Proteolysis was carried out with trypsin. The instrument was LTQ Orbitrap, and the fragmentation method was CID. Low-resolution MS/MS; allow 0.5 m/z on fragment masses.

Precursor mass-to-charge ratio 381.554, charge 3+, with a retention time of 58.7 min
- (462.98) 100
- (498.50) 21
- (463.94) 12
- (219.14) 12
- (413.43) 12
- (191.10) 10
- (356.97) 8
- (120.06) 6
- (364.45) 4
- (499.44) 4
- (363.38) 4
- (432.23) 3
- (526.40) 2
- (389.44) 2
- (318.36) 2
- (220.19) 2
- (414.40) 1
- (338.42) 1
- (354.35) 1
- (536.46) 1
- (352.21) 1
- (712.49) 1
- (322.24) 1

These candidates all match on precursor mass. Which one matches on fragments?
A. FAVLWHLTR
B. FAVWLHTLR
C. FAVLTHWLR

FAVLWHLTR, listed as A. Matching the b and y ions to the spectrum gives 9 for A, 7 for B and 7 for C.

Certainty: secure
Matched peaks:
462.98: y7++
498.50: y8++
219.14: b2
413.43: y6++
191.10: a2
356.97: y5++
526.40: y4
712.49: y5